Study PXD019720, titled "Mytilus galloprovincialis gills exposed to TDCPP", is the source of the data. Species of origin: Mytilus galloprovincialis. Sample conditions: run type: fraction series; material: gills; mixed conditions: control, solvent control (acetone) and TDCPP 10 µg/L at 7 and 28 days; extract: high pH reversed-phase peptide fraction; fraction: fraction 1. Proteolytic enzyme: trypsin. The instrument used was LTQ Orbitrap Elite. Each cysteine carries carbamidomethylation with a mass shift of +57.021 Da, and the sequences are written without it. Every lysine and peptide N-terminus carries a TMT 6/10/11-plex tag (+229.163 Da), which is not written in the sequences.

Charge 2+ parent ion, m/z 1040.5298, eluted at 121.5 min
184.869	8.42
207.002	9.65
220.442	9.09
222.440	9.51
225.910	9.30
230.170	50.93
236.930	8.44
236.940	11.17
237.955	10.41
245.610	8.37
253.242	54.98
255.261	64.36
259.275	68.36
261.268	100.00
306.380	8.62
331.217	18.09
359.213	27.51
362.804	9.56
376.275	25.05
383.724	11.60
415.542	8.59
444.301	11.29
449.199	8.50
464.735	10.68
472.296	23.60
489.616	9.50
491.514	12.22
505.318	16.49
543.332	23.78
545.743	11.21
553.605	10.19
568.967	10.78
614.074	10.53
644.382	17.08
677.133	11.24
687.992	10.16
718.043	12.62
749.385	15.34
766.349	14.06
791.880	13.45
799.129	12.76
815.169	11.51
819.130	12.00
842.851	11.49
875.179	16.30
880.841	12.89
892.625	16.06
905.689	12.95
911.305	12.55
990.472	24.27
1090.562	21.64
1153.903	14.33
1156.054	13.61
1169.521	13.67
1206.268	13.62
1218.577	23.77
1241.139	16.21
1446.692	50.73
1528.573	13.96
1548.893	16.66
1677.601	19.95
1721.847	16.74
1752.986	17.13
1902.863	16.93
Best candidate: ELATECGVELDEEK
Probability correct: 0.99
PTMs: only the fixed ones
Share of listed intensity explained: 29%
Backbone bonds with an ion: 10 of 13
Matched peaks:
ion	m/z
tag ion	230.170
a1+	331.217
b1+	359.213
y1+	376.275
a2+	444.301
b2+	472.296
y2+	505.318
b3+	543.332
b4+	644.382
y4+	749.385
b7+	990.472
b9+	1218.577
b11+	1446.692
y13+	1721.847